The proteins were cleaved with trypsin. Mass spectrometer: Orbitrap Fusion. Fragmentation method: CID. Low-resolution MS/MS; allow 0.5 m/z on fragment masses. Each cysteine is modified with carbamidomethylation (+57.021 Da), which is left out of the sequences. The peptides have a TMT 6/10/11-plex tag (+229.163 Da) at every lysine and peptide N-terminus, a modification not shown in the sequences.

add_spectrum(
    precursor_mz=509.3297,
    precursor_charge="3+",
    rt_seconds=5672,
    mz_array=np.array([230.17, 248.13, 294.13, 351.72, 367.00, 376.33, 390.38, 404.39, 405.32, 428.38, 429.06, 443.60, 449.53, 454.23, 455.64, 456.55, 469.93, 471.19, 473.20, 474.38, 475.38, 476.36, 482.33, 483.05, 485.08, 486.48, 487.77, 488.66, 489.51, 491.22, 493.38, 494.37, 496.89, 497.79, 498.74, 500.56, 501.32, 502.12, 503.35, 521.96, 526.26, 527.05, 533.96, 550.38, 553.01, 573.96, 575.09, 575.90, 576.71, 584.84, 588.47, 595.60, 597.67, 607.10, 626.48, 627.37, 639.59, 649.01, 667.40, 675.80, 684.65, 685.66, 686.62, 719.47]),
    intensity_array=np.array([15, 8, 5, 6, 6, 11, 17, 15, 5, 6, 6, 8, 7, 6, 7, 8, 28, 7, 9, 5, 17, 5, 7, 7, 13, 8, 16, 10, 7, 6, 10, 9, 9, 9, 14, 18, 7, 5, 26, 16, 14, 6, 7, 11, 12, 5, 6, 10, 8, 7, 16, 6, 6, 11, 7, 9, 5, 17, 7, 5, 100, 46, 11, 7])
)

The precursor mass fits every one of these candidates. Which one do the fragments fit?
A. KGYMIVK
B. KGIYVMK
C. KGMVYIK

Choice A (KGYMIVK). How many b and y ions does each candidate match? 9 for A, 4 for B and 5 for C.

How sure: almost certain, 99%
Fragment annotation: 376.33 = y1+, 475.38 = y2+, 588.47 = y3+, 719.47 = y4+, 404.39 = b3++, 469.93 = b4++, 526.26 = b5++, 575.90 = b6++, 626.48 = b2-H2O+, 627.37 = b2-NH3+, 476.36 = y2+ M+1